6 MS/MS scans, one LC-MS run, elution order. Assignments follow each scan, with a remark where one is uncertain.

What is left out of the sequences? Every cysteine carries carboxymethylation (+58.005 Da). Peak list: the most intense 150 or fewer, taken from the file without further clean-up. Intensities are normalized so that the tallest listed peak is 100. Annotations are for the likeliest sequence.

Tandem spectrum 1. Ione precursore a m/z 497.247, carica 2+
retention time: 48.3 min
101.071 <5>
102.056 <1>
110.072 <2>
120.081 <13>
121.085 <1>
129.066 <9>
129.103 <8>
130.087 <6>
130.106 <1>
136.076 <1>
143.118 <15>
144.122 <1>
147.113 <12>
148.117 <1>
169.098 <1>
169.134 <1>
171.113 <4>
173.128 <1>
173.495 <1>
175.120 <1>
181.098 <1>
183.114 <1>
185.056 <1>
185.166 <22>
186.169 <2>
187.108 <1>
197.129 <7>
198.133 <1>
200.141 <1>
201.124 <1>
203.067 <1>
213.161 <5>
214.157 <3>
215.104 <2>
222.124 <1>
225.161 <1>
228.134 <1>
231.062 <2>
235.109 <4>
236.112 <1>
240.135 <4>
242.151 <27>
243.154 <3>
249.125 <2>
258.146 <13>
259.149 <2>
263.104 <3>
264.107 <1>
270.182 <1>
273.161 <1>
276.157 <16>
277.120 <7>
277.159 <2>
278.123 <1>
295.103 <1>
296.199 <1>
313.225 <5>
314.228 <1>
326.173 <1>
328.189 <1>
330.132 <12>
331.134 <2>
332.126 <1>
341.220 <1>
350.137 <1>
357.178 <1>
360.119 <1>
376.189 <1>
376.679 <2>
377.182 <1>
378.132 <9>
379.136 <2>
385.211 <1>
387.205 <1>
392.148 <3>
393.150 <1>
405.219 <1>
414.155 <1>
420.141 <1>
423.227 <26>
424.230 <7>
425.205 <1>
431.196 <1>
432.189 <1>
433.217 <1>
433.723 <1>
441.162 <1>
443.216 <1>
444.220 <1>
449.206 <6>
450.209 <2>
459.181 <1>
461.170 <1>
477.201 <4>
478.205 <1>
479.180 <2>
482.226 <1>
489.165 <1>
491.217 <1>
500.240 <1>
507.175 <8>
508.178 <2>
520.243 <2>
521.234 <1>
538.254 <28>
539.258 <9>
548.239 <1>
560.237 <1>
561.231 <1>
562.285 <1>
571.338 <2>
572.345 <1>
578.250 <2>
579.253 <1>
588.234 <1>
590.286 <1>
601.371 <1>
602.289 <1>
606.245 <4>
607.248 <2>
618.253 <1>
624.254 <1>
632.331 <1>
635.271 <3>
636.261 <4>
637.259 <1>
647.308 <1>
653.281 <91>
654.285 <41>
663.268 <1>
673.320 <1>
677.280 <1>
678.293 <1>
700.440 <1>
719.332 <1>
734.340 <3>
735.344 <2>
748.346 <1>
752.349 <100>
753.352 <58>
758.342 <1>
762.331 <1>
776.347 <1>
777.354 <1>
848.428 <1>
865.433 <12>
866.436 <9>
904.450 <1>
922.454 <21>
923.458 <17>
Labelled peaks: y1+ +K = 147.11, y2+ +E = 276.16, y3+ +F = 423.23, y4+ +D = 538.25, y5+ +D = 653.28, y6+ +V = 752.35, y6++ = 376.68, y7+ +L = 865.43, y7++ = 433.22, y8+ +G = 922.45, b2+ +AG = 129.07, b3+ +L = 242.15, b4+ +V = 341.22, y1-H2O+ = 129.10, y1-NH3+ = 130.09, y2-H2O+ = 258.15, y3-H2O+ = 405.22, y4-H2O+ = 520.24, y5-H2O+ = 635.27, y6-H2O+ = 734.34, y8-H2O+ = 904.45, a2+ = 101.07, a3+ = 214.16, a4+ = 313.23, int GL-CO = 143.12, int GL = 171.11, int LV-CO = 185.17, int VD-CO = 187.11, int DD-CO = 203.07, int LV = 213.16, int VD = 215.10, int DD = 231.06, int DF-CO = 235.11, int FE-CO = 249.13, int DF = 263.10, int GLV = 270.18, int FE = 277.12, int LVD = 328.19, int VDD = 330.13, int DDF = 378.13, int GLVD = 385.21, int DFE = 392.15, int LVDD = 443.22, int VDDF = 477.20, int DDFE = 507.18, imm E = 102.06, imm F = 120.08, imm F isotope = 121.09, y1-H2O+ isotope = 130.11, int GL-CO isotope = 144.12, y1+ isotope = 148.12, int LV-CO isotope = 186.17, int DF-CO isotope = 236.11, b3+ isotope = 243.15, y2-H2O+ isotope = 259.15, int DF isotope = 264.11, y2+ isotope = 277.16, int FE isotope = 278.12, a4+ isotope = 314.23, int VDD isotope = 331.13, y6++ isotope = 377.18, int DDF isotope = 379.14, int DFE isotope = 393.15, y3+ isotope = 424.23, int LVDD isotope = 444.22, int VDDF isotope = 478.21, int DDFE isotope = 508.18, y4+ isotope = 539.26, y5+ isotope = 654.29, y6-H2O+ isotope = 735.34, y6+ isotope = 753.35, y7+ isotope = 866.44, y8+ isotope = 923.46
Match: AGLVDDFEK, probability 0.99

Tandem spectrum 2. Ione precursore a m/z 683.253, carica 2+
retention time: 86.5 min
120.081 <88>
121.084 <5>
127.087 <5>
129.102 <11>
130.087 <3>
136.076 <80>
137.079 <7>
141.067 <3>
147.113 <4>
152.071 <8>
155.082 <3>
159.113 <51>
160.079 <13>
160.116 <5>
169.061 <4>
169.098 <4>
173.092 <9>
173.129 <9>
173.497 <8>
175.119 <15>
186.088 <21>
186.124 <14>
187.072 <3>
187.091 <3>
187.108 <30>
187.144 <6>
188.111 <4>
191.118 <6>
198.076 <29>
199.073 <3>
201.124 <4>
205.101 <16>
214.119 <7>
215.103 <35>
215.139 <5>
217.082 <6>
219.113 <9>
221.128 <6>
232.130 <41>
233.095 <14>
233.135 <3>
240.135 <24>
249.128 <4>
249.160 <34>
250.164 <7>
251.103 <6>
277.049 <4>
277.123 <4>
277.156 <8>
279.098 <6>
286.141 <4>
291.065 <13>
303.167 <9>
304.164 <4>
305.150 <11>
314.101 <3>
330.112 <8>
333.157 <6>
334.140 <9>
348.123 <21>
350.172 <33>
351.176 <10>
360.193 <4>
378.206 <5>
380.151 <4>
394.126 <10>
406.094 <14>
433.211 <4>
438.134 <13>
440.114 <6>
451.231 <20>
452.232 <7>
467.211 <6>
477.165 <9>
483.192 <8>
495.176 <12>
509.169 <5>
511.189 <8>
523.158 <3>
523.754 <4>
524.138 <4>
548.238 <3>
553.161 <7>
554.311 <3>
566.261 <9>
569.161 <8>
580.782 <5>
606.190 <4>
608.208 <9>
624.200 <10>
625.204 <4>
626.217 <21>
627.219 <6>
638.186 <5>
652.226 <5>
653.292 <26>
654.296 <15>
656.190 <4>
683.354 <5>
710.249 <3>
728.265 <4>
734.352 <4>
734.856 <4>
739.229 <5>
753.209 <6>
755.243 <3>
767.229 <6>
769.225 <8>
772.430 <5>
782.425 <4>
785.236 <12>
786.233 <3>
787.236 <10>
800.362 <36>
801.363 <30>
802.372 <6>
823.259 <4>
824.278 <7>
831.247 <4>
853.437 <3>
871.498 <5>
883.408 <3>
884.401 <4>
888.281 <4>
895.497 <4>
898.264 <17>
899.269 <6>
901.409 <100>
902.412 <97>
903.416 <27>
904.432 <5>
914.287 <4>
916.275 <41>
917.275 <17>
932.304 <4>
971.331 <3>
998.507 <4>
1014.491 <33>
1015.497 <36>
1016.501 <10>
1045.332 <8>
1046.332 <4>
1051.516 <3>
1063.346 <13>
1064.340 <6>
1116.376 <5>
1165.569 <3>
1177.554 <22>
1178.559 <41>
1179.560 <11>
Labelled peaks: y2+ +NV = 232.13, y3+ +A = 303.17, b2+ +MT = 233.10, b3+ +D = 348.12, b4+ +Y = 511.19, b5+ +D = 626.22, b6+ +C = 787.24, b7+ +E = 916.28, b8+ +F = 1063.35, y2-H2O+ = 214.12, y2-NH3+ = 215.10, y3-NH3+ = 286.14, y4-NH3+ = 433.21, b3-H2O+ = 330.11, b5-H2O+ = 608.21, b6-H2O+ = 769.23, b7-H2O+ = 898.26, b8-H2O+ = 1045.33, b9-H2O+ = 1116.38, a2+ = 205.10, a4+ = 483.19, a7+ = 888.28, int FAN = 333.16, int DYD = 394.13, int DCE = 406.09, int CEF = 438.13, int YDC = 440.11, int TDYD = 495.18, int CEFA = 509.17, int DCEF = 553.16, int YDCE = 569.16, imm F = 120.08, imm Y = 136.08, imm F isotope = 121.08, imm Y isotope = 137.08, y2+ isotope = 233.14, b5+ isotope = 627.22, b7-H2O+ isotope = 899.27, b7+ isotope = 917.28, b8-H2O+ isotope = 1046.33, b8+ isotope = 1064.34
Match: MTDYDCEFANV, probability 0.99

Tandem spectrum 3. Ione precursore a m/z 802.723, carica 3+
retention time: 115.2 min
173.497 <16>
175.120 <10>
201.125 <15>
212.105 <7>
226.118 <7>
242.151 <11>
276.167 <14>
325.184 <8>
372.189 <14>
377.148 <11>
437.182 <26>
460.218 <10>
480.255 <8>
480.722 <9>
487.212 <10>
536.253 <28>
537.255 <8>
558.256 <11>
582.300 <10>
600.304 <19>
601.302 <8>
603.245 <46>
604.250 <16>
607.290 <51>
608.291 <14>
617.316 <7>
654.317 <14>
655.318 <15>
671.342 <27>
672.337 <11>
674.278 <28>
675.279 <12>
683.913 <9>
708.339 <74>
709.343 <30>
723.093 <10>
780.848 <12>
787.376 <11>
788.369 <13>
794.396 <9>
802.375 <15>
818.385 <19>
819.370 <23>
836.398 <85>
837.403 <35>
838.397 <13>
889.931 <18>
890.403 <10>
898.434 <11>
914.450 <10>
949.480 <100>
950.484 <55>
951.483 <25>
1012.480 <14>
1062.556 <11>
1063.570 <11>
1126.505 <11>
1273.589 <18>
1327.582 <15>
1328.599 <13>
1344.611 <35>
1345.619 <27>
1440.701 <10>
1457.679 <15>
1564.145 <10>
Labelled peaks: y1+ +R = 175.12, y2+ +T = 276.17, y3+ +C = 437.18, y4+ +V = 536.25, y5+ +A = 607.29, y6+ +T = 708.34, y7+ +Q = 836.40, y8+ +L = 949.48, y9+ +I = 1062.56, b2+ +IS = 201.13, b4+ +GN = 372.19, b6+ +LD = 600.30, b7+ +A = 671.34, b13+ = 1273.59, b14+ +A = 1344.61, b15+ +I = 1457.68, y7-H2O+ = 818.39, y7-NH3+ = 819.37, b6-H2O+ = 582.30, b7-NH3+ = 654.32, b14-NH3+ = 1327.58, b15-NH3+ = 1440.70, int LQ = 242.15, int GGFD = 377.15, int PEGGFD = 603.25, y4+ isotope = 537.26, b6+ isotope = 601.30, int PEGGFD isotope = 604.25, y5+ isotope = 608.29, y6+ isotope = 709.34, y7+ isotope = 837.40, y8+ isotope = 950.48, y8+ 2nd isotope = 951.48, b14+ isotope = 1345.62
Match: ISGNLDAPEGGFDAILQTAVCTR, probability 0.99

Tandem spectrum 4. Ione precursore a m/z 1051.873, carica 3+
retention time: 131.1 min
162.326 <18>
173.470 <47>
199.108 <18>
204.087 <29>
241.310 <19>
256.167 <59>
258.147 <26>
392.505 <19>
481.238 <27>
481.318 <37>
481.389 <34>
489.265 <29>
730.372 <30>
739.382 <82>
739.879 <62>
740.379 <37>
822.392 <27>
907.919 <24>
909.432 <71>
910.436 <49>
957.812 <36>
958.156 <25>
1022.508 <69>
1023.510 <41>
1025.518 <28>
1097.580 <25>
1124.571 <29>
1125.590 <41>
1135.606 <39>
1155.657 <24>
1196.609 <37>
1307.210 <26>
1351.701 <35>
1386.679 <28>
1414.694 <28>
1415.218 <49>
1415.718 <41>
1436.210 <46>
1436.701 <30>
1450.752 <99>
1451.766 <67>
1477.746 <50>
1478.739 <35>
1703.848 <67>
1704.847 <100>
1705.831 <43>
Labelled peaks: y3+ +QWR = 489.27, y6+ +AFD = 822.39, y7+ +S = 909.43, y8+ +L = 1022.51, y9+ +L = 1135.61, y13+ = 1477.75, y13++ = 739.38, y15+ +PE = 1703.85, b3+ +AAL = 256.17, b14+ = 1351.70, b15+ +V = 1450.75, y13-H2O++ = 730.37, y20-NH3++ = 1125.59, b12-H2O+ = 1097.58, y13++ isotope = 739.88, y13++ 2nd isotope = 740.38, y7+ isotope = 910.44, y8+ isotope = 1023.51, b15+ isotope = 1451.77, y13+ isotope = 1478.74, y15+ isotope = 1704.85
Match: AALAGGTTMIIDHVVPEPGTSLLSAFDQWR, probability 0.90

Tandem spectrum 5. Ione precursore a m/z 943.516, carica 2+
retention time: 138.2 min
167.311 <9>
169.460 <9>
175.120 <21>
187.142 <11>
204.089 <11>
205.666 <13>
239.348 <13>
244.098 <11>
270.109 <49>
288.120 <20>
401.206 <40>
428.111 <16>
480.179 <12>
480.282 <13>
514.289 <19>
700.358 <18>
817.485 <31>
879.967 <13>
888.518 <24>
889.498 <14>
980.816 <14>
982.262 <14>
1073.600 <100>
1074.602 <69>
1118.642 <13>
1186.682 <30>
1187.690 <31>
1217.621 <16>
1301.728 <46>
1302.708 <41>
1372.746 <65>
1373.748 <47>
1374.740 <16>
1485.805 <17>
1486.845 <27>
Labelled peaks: y1+ +R = 175.12, y7+ = 817.49, y8+ +A = 888.52, y10+ +GQ = 1073.60, y11+ +L = 1186.68, y13+ +AD = 1372.75, b3+ +DTA = 288.12, b4+ +L = 401.21, b5+ +L = 514.29, b7+ +AD = 700.36, b3-H2O+ = 270.11, y10+ isotope = 1074.60, y11+ isotope = 1187.69, y13+ isotope = 1373.75, y13+ 2nd isotope = 1374.74
Match: DTALLADLGQASSLLLER, probability 0.99

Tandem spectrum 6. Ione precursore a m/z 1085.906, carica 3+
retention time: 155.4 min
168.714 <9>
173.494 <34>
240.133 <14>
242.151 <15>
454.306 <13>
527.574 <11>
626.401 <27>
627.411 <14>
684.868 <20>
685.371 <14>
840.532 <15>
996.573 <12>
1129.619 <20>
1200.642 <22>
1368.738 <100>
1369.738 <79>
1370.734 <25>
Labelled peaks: y6+ = 626.40, y8+ +TL = 840.53, y11+ +CGA = 1129.62, y12+ +A = 1200.64, y14+ +PA = 1368.74, y14++ = 684.87, b3+ +AAV = 242.15, b5+ +LV = 454.31, int PAA = 240.13, y14++ isotope = 685.37, y14+ isotope = 1369.74, y14+ 2nd isotope = 1370.73
Match: AAVLVQQWVSYADTELIPAACGATLPALGLR, probability 0.60

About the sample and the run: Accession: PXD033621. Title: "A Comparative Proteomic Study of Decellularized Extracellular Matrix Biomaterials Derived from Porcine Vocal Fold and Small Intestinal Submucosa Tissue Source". The sample material stems from Sus scrofa. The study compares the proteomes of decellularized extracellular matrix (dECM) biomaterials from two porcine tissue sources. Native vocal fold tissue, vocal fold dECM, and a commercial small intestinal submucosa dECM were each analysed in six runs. Experimental condition: material: vocal fold; treatment: decellularized. Proteolytic enzyme: trypsin. For these measurements the instrument was Orbitrap Fusion.